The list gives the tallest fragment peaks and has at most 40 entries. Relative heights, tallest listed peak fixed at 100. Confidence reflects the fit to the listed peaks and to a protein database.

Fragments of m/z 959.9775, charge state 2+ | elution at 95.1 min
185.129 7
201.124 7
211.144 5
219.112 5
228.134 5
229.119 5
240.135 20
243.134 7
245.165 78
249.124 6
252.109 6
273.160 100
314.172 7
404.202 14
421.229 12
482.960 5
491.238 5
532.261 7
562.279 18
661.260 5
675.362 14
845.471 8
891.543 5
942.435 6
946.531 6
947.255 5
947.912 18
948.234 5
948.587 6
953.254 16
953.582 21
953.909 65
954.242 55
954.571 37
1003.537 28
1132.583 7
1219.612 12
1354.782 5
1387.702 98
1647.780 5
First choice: (+26.02)-VFMQPASEGTGIIAGGAMR - 85%
Calculated mass: 1917.9441 Da; Precursor error: -1.9 ppm; Share of listed intensity explained: 53%; Cleavages seen: 10 of 18; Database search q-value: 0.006; Neutral mass: 1917.940 Da; Order taken from the database: V1-F2, P5-A6, G9-T10, G11-I12, G15-R19
Ion assignments: b2 at 273.160, y15 at 1387.702, a2 at 245.165, y11 at 1003.537, y6 at 562.279, y7 at 675.362, b3 at 404.202, y13 at 1219.612, y9 at 845.471, y12 at 1132.583, b4 at 532.261, IA internal at 185.129, y5 at 491.238

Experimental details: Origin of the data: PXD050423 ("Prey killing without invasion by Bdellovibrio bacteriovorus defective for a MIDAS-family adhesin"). The sample: organism: Escherichia coli prey with Bdellovibrio bacteriovorus predator; strain: B. bacteriovorus HD100 Δbd0875 on E. coli S17-1; material: empty bdelloplasts enriched by Percoll gradient; genotype: predator deletion of bd0875 (MIDAS adhesin). The digestion used trypsin. Spectra from Q Exactive, fragmentation method HCD.